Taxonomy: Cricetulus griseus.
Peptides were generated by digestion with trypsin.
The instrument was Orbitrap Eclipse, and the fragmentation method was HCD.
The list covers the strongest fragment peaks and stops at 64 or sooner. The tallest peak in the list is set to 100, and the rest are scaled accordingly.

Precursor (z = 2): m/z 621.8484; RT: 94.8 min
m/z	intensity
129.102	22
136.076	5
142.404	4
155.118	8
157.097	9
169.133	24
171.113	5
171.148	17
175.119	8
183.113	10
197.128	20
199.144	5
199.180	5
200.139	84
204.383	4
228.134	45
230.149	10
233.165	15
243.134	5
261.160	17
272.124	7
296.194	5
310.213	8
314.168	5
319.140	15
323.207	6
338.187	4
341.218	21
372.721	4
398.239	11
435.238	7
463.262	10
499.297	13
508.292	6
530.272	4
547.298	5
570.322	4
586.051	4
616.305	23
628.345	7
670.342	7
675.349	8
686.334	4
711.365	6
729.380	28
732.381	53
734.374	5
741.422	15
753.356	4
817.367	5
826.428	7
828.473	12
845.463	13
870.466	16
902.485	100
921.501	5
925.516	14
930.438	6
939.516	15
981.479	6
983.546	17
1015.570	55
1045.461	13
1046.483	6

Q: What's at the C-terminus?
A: Arginine (R).

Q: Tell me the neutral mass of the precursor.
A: The expression (m/z − 1.00728) × 2 evaluates to 1241.682 Da.

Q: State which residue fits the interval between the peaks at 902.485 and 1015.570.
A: The two peaks differ by 113.085; this matches leucine or isoleucine (L/I), residue mass 113.084.

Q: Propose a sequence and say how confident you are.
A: NLLGLGQQMLR
P(correct): 99%

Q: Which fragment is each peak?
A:
* 175.119 = y1
* 547.298 = y4
* 338.187 = y5++
* 732.381 = y6
* 845.463 = y7
* 902.485 = y8
* 1015.570 = y9
* 508.292 = y9++
* 228.134 = b2
* 341.218 = b3
* 398.239 = b4
* 530.272 = y4-NH3
* 323.207 = b3-H2O
* 200.139 = a2
* 171.113 = internal LG